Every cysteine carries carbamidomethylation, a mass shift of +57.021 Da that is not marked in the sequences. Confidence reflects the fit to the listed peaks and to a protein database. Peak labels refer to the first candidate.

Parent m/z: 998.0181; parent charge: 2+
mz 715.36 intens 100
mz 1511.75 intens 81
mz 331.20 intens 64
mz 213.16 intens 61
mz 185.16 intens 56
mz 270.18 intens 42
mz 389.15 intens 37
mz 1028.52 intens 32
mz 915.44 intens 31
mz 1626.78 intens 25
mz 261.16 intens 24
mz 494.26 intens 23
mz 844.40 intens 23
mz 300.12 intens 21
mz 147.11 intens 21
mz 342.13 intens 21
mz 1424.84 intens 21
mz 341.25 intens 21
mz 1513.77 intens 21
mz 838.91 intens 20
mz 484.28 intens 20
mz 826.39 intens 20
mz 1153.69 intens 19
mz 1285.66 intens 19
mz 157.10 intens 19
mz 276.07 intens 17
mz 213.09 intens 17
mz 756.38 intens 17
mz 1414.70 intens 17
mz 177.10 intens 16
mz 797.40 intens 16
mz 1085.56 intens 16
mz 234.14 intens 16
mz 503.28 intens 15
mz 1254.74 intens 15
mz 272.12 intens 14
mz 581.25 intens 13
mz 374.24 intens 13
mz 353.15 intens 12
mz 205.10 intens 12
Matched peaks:
mz,ion
715.36,y6
1511.75,y14
213.16,b2
185.16,a2
270.18,b3
1028.52,y9
915.44,y8
1626.78,y15
261.16,y2
844.40,y7
147.11,y1
342.13,internal-DPE
484.28,b5
826.39,y7-H2O
1285.66,y12
157.10,internal-VG
213.09,internal-DP
756.38,y14++
1414.70,y13
503.28,y4
272.12,internal-GVD
374.24,y3
Putative IDs:
#1 IVGVDPEGSILAEPDEINK	99%
PTMs: none; Monoisotopic mass: 1994.0208 Da; Intensity explained: 64%; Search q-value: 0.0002; Protein match: Cystathionine beta-synthase (CBS, A0A671XCX4); Position in protein: 301-319; Observed mass: 1994.022 Da

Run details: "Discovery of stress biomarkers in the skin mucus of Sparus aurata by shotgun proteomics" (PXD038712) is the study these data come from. The sample was sourced from Sparus aurata. Protein digestion was performed with trypsin. Run on Q Exactive.